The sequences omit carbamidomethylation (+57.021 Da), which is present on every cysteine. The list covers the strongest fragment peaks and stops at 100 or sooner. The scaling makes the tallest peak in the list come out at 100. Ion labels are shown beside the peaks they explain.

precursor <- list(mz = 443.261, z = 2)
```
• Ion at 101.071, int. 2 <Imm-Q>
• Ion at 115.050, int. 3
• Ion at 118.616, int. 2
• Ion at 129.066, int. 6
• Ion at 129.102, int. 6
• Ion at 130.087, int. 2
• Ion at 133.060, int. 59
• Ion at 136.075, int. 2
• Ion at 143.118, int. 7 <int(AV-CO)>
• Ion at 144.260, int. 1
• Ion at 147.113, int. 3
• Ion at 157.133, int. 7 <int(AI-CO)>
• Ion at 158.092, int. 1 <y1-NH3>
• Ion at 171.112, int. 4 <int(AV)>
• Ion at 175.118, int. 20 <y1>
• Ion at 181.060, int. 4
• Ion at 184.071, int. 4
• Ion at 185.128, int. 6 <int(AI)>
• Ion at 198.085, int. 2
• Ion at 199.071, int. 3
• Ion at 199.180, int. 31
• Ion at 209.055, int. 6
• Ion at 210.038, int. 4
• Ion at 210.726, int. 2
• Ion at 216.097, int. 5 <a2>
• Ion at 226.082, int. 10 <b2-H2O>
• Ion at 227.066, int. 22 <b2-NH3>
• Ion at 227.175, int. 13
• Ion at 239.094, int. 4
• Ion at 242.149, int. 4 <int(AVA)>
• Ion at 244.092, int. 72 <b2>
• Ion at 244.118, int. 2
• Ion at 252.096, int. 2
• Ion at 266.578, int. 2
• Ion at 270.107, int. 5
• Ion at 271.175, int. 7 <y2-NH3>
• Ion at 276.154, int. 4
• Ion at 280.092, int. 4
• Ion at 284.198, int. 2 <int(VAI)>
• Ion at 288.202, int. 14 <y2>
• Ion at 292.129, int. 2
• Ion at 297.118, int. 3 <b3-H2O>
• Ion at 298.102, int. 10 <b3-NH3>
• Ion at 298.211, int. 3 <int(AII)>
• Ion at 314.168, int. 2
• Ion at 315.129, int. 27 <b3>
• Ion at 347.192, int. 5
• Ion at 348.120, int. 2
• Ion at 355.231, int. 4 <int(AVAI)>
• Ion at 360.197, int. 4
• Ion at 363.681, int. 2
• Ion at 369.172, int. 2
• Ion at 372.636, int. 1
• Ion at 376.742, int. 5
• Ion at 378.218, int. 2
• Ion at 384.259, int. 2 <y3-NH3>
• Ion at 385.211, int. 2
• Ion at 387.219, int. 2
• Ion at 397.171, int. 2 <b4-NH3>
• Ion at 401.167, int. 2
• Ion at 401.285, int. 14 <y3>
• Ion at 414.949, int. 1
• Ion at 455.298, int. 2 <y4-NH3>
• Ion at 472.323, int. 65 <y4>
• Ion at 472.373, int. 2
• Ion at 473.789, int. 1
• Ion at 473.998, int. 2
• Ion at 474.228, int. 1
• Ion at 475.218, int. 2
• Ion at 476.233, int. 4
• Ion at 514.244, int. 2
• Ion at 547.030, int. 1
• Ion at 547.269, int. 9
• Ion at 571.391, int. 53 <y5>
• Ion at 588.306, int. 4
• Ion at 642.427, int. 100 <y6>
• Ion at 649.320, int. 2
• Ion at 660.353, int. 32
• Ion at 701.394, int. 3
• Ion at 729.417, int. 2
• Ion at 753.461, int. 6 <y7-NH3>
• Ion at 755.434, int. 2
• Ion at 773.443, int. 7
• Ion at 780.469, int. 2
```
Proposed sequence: DQAVAIIR [99%]
PTMs: none
Molecular formula: C38H68N12O12
Theoretical neutral mass: 884.5080 Da
Measured neutral mass: 884.507 Da
Order not shown by the fragments: D1-Q2
Another precursor seems to contribute: LLLAEAEK, charge 2, m/z 443.77; its peaks: 147.113: y1, 227.175: b2, 276.154: y2, 347.192: y3, 476.233: y4, 547.269: y5, 660.353: y6, 773.443: y7

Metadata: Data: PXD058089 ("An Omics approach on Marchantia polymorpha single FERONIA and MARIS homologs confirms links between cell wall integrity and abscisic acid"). The sample comes from Marchantia polymorpha. Sample conditions: run type: fraction series; material: thallus with rhizoids; pooled conditions: Tak-1, Tak-2, Mpfer-1, Mpmri-1; extract: strong cation exchange fractionation; fraction: SCX fraction 5. Digestion enzyme: trypsin. Fragmentation by HCD; spectra measured on Q Exactive Plus.